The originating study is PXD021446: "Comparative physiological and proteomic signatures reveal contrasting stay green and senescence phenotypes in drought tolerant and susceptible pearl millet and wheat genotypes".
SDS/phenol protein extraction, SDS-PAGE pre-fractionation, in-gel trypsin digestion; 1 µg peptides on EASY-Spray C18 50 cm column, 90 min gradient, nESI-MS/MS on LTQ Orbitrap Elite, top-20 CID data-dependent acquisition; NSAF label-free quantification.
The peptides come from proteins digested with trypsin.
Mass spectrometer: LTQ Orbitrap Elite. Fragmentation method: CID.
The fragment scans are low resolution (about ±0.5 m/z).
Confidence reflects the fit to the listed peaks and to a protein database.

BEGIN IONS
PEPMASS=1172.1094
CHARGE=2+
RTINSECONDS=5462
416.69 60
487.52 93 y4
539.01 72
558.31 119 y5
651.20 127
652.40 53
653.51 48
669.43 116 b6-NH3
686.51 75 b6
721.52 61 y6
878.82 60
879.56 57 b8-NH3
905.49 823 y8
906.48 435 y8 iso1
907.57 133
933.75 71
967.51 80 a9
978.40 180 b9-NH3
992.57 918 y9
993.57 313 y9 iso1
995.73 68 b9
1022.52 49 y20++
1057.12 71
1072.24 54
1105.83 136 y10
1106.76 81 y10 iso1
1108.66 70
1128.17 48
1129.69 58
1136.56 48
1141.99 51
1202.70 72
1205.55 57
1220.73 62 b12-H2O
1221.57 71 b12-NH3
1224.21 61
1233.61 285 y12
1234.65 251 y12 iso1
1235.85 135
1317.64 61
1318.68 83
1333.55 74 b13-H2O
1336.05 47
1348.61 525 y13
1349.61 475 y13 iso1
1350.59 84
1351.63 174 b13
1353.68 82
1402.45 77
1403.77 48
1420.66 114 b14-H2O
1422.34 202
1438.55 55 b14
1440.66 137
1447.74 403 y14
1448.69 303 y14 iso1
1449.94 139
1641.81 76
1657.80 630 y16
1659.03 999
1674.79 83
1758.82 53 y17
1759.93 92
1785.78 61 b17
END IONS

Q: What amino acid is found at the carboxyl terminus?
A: Arginine [R].

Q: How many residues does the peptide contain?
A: It contains 22 residues.

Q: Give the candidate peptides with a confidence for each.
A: IWNGNTPIVDAGLSPSYAAQLR
Estimated probability: 99%

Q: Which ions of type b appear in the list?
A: b6, b9, b13, b14 and b17.

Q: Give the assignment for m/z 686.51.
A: The ion b6 gives the peak at m/z 686.51; it corresponds to the first 6 residues (IWNGNT), charge 1+.

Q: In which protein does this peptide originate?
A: Peroxidase (CFC21_095871, A0A9R1MXU9, Triticum aestivum), residues 211 to 232 (not unique: other genes encoding it, 2).

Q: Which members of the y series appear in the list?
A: y4, y5, y6, y8, y9, y10, y12, y13, y14, y16, y17 and y20.